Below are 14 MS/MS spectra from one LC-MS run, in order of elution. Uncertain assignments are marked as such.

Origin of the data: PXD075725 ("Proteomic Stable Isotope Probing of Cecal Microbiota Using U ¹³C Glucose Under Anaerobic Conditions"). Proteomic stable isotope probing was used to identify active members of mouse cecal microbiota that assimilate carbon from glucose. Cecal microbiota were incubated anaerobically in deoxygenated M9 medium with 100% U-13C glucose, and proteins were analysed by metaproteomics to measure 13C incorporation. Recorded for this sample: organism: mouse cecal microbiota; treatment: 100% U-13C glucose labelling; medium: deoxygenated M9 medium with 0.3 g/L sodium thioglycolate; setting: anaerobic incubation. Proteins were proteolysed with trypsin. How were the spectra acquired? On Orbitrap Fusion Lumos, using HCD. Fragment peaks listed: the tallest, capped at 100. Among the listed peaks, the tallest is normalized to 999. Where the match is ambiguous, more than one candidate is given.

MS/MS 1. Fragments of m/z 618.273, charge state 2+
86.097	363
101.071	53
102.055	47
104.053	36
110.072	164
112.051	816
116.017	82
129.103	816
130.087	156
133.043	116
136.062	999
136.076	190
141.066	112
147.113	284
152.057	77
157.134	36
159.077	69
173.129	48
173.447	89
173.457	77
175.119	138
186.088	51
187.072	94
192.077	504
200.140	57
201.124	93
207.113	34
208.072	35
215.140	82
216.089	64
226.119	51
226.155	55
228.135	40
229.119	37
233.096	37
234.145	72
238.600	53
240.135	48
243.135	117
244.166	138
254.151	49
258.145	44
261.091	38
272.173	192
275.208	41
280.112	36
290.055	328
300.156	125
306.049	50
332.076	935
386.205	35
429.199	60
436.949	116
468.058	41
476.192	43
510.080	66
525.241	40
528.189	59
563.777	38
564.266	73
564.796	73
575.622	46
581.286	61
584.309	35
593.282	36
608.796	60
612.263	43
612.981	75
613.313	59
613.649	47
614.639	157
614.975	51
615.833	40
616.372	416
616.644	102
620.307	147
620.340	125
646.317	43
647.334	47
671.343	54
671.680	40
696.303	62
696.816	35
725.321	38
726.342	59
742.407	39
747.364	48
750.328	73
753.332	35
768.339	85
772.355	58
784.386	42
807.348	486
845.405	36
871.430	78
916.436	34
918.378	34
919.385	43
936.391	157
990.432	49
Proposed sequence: ADLEGGESNESK
Probability correct: 95%
Chemical formula: C48H78N14O24 | Theoretical neutral mass: 1234.5313 Da | Residues the ladder does not order: A1-D2, G6-E7, S8-E10
Fragment ions: imm L/I 86.097, imm E 102.055, y(1)-H2O 129.103, y(1)-NH3 130.087, y(1) 147.113, a(2) 159.077, b(2) 187.072, y(2) 234.145, b(3) 300.156, b(4) 429.199, y(10)++ 525.241, y(5) 564.266, y(7) 750.328, y(8) 807.348, y(9)-H2O 918.378, y(9) 936.391

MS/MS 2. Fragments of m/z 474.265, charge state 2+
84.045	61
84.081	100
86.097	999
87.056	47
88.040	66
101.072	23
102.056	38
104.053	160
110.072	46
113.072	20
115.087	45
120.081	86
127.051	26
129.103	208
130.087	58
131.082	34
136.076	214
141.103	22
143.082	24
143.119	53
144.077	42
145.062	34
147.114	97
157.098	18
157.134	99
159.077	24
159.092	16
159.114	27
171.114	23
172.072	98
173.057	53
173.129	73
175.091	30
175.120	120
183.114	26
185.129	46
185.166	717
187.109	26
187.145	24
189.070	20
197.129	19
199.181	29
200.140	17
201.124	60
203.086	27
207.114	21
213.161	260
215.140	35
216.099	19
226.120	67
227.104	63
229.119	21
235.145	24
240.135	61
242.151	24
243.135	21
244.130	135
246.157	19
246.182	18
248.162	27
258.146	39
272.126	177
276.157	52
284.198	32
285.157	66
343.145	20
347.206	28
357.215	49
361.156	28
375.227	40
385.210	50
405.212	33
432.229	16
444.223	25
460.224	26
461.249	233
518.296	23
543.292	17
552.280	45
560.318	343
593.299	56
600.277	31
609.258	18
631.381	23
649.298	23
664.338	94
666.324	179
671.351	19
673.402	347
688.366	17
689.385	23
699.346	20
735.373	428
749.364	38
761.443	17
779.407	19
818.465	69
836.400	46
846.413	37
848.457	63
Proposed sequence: VLAASMVEK
Probability correct: 65%
Alternatives: VLAAAM[Oxidation]VEK (25%)
Another sequence also explains some of the peaks.
Fragment ions for the first candidate: imm E-H2O 84.045, imm K-NH3 84.081, imm L/I 86.097, imm E 102.056, imm M 104.053, AA-CO internal 115.087, y(1)-H2O 129.103, y(1)-NH3 130.087, AS-CO internal 131.082, AA internal 143.082, y(1) 147.114, LA-CO internal 157.134, AS internal 159.077, LA internal 185.129, a(2) 185.166, VE-CO internal 201.124, b(2) 213.161, VE internal 229.119, y(2)-H2O 258.146, y(2) 276.157, b(3) 284.198, y(3)-H2O 357.215, AASM internal 361.156, y(3) 375.227, y(5) 593.299, y(6) 664.338, y(7) 735.373, y(8) 848.457

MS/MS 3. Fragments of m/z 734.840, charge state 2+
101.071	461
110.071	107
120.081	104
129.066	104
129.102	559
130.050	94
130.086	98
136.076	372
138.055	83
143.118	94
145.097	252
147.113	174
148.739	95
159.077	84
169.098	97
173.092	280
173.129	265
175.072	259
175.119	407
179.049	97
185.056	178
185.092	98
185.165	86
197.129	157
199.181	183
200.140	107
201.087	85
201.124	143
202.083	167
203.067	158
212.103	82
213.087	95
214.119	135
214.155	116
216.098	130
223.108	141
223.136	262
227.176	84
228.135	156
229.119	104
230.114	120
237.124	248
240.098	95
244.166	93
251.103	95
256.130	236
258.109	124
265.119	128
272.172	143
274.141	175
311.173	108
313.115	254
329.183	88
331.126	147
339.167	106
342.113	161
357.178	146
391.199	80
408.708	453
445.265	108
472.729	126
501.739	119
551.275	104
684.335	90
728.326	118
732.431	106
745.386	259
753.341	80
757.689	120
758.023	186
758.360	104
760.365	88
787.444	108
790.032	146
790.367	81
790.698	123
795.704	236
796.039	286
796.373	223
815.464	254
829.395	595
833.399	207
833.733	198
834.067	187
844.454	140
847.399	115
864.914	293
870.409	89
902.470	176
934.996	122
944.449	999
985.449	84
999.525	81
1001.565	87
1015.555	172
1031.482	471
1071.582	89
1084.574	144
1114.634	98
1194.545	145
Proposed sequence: none found

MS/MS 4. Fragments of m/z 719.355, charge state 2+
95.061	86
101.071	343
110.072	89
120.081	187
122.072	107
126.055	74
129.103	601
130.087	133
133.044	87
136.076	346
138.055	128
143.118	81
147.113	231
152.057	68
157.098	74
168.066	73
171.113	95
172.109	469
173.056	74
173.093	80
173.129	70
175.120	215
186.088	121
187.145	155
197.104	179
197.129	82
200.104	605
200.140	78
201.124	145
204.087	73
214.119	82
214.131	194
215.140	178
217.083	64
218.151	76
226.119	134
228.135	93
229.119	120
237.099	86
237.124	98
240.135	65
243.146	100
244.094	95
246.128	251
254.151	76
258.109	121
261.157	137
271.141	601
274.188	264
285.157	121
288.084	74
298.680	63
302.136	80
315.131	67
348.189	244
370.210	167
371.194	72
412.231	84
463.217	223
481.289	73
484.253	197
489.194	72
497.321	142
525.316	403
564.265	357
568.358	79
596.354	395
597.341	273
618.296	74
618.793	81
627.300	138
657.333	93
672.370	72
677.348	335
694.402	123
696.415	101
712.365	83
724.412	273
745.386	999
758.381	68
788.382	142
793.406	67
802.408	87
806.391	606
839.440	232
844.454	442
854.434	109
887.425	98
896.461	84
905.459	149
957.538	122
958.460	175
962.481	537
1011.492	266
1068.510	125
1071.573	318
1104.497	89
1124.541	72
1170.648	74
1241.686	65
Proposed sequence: unknown

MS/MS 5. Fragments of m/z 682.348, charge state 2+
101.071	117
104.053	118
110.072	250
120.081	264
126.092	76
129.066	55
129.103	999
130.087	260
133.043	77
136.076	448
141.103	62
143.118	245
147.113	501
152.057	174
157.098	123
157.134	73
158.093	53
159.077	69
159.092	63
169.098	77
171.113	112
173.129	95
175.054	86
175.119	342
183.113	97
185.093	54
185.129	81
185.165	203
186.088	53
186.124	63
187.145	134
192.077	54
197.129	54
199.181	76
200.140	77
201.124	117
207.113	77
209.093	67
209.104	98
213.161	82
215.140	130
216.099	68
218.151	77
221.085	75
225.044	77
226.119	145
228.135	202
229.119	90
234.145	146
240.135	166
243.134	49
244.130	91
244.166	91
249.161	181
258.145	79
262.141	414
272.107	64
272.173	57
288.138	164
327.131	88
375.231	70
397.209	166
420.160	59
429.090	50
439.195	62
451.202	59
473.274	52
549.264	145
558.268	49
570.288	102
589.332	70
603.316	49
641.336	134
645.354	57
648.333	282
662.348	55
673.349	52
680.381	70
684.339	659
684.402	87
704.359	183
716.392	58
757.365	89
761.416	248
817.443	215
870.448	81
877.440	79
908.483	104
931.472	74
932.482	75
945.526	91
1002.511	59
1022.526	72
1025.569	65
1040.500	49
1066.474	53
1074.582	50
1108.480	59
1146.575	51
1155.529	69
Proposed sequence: ASMEKLDVDTVR
Probability correct: 90%
Chemical formula: C56H98N16O21S | Theoretical neutral mass: 1362.6813 Da | Residues the ladder does not order: A1-S2, V8-V11
Fragment ions: imm M 104.053, y(1)-NH3 158.093, b(2) 159.077, y(1) 175.119, b(3)-H2O 272.107, y(8)++ 473.274, y(5) 589.332, y(10)++ 603.316, parent-H2O++ 673.349, y(6) 704.359, y(7) 817.443, y(9) 1074.582

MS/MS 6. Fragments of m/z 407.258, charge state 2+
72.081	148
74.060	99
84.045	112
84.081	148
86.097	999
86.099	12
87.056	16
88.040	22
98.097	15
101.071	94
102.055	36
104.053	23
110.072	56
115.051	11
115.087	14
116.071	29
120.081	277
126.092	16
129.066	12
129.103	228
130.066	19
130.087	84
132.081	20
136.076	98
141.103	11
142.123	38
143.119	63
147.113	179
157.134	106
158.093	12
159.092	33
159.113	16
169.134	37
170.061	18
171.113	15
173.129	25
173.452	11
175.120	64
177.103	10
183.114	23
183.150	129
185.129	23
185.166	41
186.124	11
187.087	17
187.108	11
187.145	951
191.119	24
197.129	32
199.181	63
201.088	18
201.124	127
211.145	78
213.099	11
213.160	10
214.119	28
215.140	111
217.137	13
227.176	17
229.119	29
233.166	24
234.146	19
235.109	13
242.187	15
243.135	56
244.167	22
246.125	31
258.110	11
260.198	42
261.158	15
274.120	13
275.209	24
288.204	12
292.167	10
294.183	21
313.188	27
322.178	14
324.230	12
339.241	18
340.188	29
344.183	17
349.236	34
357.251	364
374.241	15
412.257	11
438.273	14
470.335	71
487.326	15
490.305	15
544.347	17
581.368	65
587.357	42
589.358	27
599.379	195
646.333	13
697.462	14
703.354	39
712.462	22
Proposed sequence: TIELPIK
Probability correct: 95%
Chemical formula: C38H68N8O11 | Theoretical neutral mass: 812.5008 Da | Residues the ladder does not order: none
Fragment ions: a(1) 74.060, imm E-H2O 84.045, imm K-NH3 84.081, imm L/I 86.097, imm E 102.055, y(1)-H2O 129.103, y(1)-NH3 130.087, y(1) 147.113, LP-CO internal 183.150, a(2) 187.145, b(2)-H2O 197.129, LP internal 211.145, b(2) 215.140, y(2)-H2O 242.187, IE internal 243.135, y(2) 260.198, ELP-H2O internal 322.178, LPI internal 324.230, y(3)-H2O 339.241, ELP internal 340.188, b(3) 344.183, y(3) 357.251, y(4) 470.335, y(5)-H2O 581.368, y(5) 599.379, y(6) 712.462

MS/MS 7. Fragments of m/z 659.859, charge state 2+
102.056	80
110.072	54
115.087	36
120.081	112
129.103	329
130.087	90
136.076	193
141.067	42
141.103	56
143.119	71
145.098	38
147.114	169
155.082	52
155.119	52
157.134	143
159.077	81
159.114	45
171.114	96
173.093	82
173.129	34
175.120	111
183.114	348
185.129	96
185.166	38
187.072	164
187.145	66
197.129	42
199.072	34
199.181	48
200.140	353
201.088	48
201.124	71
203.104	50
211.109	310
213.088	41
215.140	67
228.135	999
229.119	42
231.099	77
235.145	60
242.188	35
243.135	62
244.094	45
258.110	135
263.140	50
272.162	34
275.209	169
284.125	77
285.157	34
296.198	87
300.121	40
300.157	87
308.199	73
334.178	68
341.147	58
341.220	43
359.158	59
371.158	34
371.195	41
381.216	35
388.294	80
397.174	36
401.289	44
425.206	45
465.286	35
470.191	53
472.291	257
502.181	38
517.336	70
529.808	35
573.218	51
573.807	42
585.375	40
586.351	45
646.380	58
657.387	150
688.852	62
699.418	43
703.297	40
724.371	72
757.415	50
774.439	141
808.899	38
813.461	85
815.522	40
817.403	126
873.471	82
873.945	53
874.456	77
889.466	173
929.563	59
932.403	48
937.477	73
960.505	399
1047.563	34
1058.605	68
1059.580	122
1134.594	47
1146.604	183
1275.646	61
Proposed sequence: no reliable match
Several fragments fit a peptide of similar m/z: LNIGEATESVADQEEIKK (3+), giving y(1) 147.114, b(2) 228.135, y(2) 275.209, b(3) 341.220, y(3) 388.294, y(4) 517.336, y(5) 646.380, y(6) 774.439, y(7) 889.466, y(8) 960.505, y(10) 1146.604, y(11) 1275.646

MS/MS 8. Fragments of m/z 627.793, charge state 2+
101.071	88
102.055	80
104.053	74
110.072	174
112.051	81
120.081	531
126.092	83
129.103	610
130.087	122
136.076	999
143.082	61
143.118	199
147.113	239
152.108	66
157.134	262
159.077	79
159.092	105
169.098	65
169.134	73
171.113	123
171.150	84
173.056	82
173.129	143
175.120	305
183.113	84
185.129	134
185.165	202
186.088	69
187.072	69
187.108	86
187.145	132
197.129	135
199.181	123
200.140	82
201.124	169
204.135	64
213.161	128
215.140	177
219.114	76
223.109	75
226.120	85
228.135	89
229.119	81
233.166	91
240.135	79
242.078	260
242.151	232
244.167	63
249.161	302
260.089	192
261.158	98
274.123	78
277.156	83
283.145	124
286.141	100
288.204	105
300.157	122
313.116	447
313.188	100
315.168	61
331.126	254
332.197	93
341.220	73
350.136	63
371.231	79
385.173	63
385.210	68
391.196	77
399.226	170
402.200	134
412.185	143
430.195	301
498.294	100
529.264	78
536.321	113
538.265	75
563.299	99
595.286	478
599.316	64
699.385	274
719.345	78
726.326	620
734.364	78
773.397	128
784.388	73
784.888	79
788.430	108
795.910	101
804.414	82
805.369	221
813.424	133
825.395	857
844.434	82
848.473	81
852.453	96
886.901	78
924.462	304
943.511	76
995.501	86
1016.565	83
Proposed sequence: ATEQVMEYQR
Probability correct: 45%
Fragment ions: imm Q 101.071, imm E 102.055, imm M 104.053, imm Y 136.076, y(1) 175.120, a(4) 402.200, b(4)-H2O 412.185, b(4) 430.195, b(5) 529.264, y(4) 595.286, y(5) 726.326, y(6) 825.395

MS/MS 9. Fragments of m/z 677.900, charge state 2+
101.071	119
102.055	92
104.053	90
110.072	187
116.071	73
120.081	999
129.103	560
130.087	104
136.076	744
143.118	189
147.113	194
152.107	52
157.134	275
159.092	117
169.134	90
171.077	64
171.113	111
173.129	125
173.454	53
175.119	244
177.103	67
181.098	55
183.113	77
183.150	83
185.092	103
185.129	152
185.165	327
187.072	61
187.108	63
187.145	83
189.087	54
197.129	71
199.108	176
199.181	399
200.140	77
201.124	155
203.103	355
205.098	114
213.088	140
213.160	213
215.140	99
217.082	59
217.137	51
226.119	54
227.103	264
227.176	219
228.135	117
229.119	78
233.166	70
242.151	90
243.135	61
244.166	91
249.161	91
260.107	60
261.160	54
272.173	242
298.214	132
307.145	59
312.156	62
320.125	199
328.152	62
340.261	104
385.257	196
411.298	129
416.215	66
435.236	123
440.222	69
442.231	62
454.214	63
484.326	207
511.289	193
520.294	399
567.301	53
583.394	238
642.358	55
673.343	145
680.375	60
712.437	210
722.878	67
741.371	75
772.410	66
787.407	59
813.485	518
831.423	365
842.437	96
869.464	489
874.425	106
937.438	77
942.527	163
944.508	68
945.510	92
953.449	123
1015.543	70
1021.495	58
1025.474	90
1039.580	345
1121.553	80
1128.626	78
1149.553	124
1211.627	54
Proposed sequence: IILALPEQSGVSK
Probability correct: 80%
Fragment ions: imm Q 101.071, imm E 102.055, y(1)-H2O 129.103, y(1)-NH3 130.087, y(1) 147.113, a(2) 199.181, b(2) 227.176, b(3) 340.261, b(4) 411.298, y(8)++ 416.215, y(8) 831.423, y(9) 944.508, y(10) 1015.543, y(11) 1128.626

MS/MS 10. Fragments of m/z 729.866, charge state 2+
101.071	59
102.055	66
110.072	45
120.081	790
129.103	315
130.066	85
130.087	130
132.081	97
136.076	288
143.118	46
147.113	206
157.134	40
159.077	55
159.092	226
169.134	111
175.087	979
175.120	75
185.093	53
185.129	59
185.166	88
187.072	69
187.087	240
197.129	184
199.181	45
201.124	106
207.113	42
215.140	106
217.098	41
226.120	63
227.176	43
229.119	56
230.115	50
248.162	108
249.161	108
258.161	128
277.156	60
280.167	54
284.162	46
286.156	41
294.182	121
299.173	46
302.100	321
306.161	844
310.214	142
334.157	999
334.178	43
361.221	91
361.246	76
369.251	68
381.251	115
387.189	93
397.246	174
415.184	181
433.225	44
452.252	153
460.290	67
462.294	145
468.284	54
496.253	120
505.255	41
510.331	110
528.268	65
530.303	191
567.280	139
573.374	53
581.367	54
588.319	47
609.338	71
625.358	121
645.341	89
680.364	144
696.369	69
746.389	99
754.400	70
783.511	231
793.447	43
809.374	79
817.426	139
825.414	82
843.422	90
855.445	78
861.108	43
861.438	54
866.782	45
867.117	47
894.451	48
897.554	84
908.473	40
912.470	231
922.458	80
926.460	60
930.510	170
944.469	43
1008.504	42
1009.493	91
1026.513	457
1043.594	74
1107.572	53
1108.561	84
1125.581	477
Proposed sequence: unidentified
Several fragments fit a peptide of similar m/z: DADIILATGGPGMVK (2+), giving y(1) 147.113, b(2) 187.072, b(3) 302.100, b(4) 415.184, b(5) 528.268, y(6) 588.319, y(7) 645.341, y(8) 746.389, y(9) 817.426, y(10) 930.510, y(11) 1043.594

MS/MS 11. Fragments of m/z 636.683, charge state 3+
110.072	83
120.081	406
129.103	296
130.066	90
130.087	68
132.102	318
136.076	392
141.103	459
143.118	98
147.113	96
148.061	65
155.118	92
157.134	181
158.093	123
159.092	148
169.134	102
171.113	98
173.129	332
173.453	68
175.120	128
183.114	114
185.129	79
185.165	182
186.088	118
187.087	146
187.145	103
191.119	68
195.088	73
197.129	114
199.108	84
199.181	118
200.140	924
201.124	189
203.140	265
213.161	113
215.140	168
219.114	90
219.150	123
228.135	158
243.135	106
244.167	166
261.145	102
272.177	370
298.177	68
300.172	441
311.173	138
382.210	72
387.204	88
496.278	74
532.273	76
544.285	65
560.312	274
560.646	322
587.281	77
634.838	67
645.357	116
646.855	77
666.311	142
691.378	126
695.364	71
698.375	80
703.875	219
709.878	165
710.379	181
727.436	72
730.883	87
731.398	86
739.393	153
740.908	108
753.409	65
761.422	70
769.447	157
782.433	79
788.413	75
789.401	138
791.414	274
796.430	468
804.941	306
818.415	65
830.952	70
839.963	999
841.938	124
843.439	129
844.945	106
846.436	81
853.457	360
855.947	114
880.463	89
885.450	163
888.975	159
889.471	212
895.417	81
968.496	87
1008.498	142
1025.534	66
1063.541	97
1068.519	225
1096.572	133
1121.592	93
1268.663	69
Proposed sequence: unidentified

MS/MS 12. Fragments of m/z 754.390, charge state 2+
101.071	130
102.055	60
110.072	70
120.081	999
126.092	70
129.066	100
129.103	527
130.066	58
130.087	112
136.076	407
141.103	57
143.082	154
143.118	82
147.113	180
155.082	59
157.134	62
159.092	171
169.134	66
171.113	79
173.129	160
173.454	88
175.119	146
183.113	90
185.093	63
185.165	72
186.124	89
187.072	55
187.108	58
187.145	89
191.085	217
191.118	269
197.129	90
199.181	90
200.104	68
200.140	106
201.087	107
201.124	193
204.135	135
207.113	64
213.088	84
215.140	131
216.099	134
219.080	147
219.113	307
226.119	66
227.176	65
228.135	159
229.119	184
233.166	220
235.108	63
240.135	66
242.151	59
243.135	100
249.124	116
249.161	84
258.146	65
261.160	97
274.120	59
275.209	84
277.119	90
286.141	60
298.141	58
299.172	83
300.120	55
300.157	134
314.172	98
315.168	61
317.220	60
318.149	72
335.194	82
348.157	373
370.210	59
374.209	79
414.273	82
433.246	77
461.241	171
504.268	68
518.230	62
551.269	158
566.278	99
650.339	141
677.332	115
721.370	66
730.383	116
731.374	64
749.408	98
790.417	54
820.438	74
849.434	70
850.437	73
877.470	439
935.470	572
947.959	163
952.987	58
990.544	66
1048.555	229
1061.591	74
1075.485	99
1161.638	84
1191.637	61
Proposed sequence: no peptide assigned
Several fragments fit a peptide of similar m/z: FAELLGEVVTDSTK (2+), giving y(1) 147.113, b(2) 219.113, y(3) 335.194, b(3) 348.157, b(4) 461.241, y(5) 551.269, y(6) 650.339, y(7) 749.408, y(9) 935.470, y(10) 1048.555, y(11) 1161.638

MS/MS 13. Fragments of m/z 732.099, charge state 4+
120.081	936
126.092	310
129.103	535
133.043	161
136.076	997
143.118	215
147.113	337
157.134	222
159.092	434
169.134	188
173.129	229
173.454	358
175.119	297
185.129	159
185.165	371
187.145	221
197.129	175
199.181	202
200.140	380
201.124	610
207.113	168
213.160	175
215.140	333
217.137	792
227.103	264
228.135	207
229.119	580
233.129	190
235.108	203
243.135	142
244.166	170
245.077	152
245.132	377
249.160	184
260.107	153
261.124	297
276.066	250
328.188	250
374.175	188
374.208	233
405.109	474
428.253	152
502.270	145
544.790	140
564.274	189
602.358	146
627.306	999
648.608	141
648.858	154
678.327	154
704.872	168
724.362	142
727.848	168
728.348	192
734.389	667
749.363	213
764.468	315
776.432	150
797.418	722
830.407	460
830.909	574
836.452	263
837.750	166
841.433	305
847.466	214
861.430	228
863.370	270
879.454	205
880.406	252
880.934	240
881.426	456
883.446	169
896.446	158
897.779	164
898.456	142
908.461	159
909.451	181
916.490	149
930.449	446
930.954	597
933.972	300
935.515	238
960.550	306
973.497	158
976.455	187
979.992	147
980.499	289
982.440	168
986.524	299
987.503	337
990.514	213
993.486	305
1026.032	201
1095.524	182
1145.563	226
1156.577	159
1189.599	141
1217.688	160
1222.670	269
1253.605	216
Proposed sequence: C[Carbamidomethyl]DEMPEIAITELDKRPDSQFFQQK
Probability correct: 90%
Chemical formula: C126H197N33O43S2 | Theoretical neutral mass: 2924.3684 Da | Residues the ladder does not order: C1-D2, P5-I7, E11-D13, K14-Q23
Fragment ions: imm F 120.081, y(1)-H2O 129.103, a(1) 133.043, y(1) 147.113, b(2) 276.066, b(3) 405.109, y(11)++ 704.872, parent-NH3++++ 727.848, y(20)+++ 797.418, y(14)++ 883.446, y(15)++ 933.972, y(16)++ 990.514, y(17)++ 1026.032

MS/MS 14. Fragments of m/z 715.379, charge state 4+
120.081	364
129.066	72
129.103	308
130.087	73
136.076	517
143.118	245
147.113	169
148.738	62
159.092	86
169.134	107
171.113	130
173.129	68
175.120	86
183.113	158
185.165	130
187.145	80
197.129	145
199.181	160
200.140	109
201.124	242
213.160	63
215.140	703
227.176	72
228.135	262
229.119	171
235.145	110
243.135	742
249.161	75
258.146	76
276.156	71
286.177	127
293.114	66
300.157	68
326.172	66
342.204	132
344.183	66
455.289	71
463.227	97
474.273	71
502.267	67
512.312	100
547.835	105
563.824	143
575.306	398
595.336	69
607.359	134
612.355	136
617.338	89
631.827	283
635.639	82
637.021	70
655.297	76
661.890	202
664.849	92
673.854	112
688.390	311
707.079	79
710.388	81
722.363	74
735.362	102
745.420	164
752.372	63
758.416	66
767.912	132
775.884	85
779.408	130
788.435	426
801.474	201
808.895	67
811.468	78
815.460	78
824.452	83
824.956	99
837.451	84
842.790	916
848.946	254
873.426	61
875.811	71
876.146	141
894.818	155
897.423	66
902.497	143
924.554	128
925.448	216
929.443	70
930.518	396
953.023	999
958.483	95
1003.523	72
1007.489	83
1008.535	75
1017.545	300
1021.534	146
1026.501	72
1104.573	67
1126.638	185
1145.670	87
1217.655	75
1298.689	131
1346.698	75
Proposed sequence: no confident match